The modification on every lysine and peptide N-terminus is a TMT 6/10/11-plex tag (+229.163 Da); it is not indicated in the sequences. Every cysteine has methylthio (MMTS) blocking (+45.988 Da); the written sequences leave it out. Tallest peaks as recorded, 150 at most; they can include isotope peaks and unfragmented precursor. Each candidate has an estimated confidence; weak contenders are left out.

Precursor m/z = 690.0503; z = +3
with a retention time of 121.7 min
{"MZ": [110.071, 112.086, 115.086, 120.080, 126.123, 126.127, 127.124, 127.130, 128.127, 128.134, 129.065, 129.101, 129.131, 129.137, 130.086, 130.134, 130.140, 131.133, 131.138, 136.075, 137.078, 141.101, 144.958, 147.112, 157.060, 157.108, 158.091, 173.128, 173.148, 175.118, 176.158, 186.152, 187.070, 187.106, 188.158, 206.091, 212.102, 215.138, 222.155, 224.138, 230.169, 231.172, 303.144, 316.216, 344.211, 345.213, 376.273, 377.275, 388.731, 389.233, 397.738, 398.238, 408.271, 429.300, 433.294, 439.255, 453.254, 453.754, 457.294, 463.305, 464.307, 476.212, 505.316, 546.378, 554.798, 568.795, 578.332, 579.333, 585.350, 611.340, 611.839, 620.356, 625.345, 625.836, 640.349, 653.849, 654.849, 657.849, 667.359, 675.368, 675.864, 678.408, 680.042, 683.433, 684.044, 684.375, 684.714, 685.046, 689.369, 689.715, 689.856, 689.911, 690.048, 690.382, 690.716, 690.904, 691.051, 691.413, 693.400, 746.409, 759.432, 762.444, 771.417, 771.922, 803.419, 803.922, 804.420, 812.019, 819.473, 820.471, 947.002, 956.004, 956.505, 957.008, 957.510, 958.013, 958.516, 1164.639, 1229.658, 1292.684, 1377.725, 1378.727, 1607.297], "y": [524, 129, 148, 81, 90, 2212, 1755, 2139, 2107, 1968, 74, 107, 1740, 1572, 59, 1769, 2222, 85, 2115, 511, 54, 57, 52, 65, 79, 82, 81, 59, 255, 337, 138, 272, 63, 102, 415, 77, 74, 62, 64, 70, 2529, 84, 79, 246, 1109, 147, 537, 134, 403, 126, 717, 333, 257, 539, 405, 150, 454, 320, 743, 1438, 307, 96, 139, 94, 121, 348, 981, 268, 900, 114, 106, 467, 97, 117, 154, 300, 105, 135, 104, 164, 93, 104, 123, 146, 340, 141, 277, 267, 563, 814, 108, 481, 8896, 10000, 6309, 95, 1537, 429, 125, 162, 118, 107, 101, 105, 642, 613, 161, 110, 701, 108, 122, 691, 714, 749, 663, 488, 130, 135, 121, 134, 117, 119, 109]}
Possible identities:
1) NLYREGSSIGAIDSK - near certain, 99%
Modified residues: only the fixed ones | Elemental formula: C84[13C]8H152N22[15N]2O29 | Theoretical neutral mass: 2067.1366 Da | Precursor mass error: -3.6 ppm | Bonds covered: 12 of 14 | Order not fixed by the main ion series: G6-S8
Fragment assignments: 112.086 -> immonium R-NH3 | 126.123 -> tag reporter | 126.127 -> tag reporter | 127.124 -> tag reporter | 127.130 -> tag reporter | 128.127 -> tag reporter | 128.134 -> tag reporter | 129.065 -> GA internal | 129.131 -> tag reporter | 129.137 -> tag reporter | 130.134 -> tag reporter | 130.140 -> tag reporter | 131.133 -> tag reporter | 131.138 -> tag reporter | 136.075 -> immonium Y | 137.078 -> immonium Y isotope | 187.070 -> EG internal | 230.169 -> cleaved tag | 231.172 -> cleaved tag isotope | 316.216 -> a1 | 344.211 -> b1 | 345.213 -> b1 isotope | 376.273 -> y1 | 377.275 -> y1 isotope | 388.731 -> b4 2+ | 389.233 -> b4 2+ isotope | 429.300 -> a2 | 453.254 -> b5 2+ | 453.754 -> b5 2+ isotope | 457.294 -> b2 | 463.305 -> y2 | 464.307 -> y2 isotope | 568.795 -> b8 2+ | 578.332 -> y3 | 579.333 -> y3 isotope | 620.356 -> b3 | 653.849 -> b10 2+ | 684.044 -> precursor-H2O 3+ | 684.375 -> precursor-H2O 3+ isotope | 684.714 -> precursor-H2O 3+ 2nd isotope | 685.046 -> precursor-H2O 3+ 3rd isotope | 690.048 -> precursor 3+ | 690.382 -> precursor 3+ isotope | 690.716 -> precursor 3+ 2nd isotope | 691.051 -> precursor 3+ 3rd isotope | 759.432 -> b4-NH3 | 762.444 -> y5 | 803.419 -> b13 2+ | 803.922 -> b13 2+ isotope | 804.420 -> b13 2+ 2nd isotope | 819.473 -> y6 | 820.471 -> y6 isotope | 1292.684 -> y11 | 1377.725 -> b11 | 1378.727 -> b11 isotope

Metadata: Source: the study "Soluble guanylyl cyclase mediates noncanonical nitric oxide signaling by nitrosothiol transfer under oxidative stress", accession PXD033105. Species listed for the study: Mus musculus and Rattus norvegicus. Digestion enzyme: trypsin. Acquisition was done on Q Exactive HF.